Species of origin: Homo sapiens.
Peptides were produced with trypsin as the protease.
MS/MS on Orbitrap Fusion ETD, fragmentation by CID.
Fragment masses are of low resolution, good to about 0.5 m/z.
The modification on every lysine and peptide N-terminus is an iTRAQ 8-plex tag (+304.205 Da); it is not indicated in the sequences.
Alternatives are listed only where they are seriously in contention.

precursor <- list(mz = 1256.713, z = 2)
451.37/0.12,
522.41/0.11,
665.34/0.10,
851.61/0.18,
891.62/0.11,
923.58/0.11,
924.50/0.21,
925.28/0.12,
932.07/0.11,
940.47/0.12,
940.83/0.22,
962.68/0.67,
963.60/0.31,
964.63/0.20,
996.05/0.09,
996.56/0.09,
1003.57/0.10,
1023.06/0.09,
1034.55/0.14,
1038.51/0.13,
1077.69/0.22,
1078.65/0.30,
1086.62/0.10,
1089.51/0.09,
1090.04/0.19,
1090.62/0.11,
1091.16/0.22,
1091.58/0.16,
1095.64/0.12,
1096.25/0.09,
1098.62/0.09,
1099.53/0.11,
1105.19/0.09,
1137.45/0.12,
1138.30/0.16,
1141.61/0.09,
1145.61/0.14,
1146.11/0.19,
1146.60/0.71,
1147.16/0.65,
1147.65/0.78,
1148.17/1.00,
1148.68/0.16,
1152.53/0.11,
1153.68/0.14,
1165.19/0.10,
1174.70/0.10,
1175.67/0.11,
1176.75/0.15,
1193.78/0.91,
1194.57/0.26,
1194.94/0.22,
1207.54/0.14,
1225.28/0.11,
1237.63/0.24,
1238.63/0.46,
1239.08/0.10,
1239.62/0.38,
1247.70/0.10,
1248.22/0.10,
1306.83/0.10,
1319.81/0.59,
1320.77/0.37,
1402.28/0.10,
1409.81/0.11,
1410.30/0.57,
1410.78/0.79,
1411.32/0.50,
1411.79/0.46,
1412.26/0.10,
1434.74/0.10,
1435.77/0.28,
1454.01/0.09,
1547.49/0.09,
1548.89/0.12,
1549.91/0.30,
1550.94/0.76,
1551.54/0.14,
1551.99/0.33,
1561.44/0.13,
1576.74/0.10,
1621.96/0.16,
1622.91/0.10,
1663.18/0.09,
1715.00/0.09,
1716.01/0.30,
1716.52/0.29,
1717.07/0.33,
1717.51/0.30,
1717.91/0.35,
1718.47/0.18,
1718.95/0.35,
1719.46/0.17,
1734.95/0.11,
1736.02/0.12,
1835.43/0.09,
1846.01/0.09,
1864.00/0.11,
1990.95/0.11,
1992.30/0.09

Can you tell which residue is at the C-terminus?
Lysine, i.e. K.

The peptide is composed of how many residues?
Number of residues: 14.

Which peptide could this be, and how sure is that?
NKLNDLEDALQQAK (90%)

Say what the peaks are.
y1 451.37 | y2 522.41 | b2 851.61 | y5 891.62 | y6 962.68 | y6 iso1 963.60 | y7 1077.69 | b4 1078.65 | b5-H2O 1175.67 | b5-NH3 1176.75 | b5 1193.78 | precursor-H2O++ 1247.70 | b6 1306.83 | y9 1319.81 | y9 iso1 1320.77 | y10 1434.74 | b7 1435.77 | y11 1548.89 | b8 1550.94 | b9 1621.96 | b9 iso1 1622.91 | b10 1734.95 | b10 iso1 1736.02 | b11-NH3 1846.01

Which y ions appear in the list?
y1, y2, y5, y6, y7, y9, y10 and y11.

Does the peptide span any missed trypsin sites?
Yes: after K2 (1 in all).

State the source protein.
Keratin, type II cytoskeletal 1 (KRT1, P04264), residues 442 to 455.